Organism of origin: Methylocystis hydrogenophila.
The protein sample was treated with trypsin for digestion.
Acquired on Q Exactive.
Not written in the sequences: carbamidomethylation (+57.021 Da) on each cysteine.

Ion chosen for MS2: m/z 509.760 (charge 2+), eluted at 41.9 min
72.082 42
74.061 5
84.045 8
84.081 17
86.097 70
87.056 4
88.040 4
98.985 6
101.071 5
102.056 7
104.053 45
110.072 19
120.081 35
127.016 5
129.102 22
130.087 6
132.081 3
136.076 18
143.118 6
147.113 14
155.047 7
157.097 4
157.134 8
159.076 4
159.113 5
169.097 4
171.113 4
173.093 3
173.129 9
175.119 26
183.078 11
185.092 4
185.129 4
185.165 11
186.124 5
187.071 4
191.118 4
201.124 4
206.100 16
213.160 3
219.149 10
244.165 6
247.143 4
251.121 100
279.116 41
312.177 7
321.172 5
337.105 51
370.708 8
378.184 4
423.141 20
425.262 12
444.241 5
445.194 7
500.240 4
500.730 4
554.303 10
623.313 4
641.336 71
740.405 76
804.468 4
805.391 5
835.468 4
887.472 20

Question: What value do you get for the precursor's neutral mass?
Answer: From (m/z − 1.00728) × 2 we get 1017.505 Da.

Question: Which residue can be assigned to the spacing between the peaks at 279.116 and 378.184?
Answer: With a residue mass of 99.068, valine (V) matches the gap of 99.068.

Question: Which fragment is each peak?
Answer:
72.082 → immonium V
84.045 → immonium E-18
86.097 → immonium L/I
102.056 → immonium E
104.053 → immonium M
110.072 → immonium H
120.081 → immonium F
175.119 → y1
219.149 → int FV-28
247.143 → int FV
251.121 → a2
279.116 → b2
312.177 → y2
321.172 → y5^2
370.708 → y6^2
378.184 → b3
425.262 → y3
444.241 → y7^2
554.303 → y4
641.336 → y5
740.405 → y6
887.472 → y7

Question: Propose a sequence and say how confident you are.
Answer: MFVSELHR
Confidence: 99%
Other possibilities: none found